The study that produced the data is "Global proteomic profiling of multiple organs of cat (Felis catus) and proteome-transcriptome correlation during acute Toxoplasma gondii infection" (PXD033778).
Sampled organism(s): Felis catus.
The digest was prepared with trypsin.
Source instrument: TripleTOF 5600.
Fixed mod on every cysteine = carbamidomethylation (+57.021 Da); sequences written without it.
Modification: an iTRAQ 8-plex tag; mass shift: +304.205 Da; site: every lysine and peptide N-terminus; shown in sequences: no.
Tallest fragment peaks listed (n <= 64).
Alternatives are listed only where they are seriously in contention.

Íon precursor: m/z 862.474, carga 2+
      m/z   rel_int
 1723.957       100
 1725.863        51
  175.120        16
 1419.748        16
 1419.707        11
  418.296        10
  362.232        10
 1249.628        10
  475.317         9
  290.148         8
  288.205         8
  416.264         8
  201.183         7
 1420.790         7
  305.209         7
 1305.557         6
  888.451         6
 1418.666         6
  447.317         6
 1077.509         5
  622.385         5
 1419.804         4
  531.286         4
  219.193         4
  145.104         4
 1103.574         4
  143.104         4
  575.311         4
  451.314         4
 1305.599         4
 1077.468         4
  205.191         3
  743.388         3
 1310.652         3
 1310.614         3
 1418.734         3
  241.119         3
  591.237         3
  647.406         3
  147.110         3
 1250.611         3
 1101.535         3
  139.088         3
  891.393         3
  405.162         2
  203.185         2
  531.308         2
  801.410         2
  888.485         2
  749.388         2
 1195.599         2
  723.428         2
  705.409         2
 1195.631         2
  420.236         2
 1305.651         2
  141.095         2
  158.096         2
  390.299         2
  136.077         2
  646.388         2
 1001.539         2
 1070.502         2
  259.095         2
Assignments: y1 +R (175.12) | y2 +I (288.21) | y5 +TGE (575.31) | y7 +PE (801.41) | y8 +S (888.45) | y9 +I (1001.54) | y11 +FT (1249.63) | b1 +G (362.23) | b2 +L (475.32) | b3 +F (622.39) | b4 +T (723.43) | b11-18 (1418.73) | a2 (447.32) | prec (1723.96)
First choice: GLFTISPETGEIR
Probability: 0.99
PTMs: only the fixed ones
Elemental formula: C70[13C]7H126N19[15N]O24
Matched intensity: 42%
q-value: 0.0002
Observed mass: 1722.933 Da
Residues the ladder does not order: P7-E8, T9-E11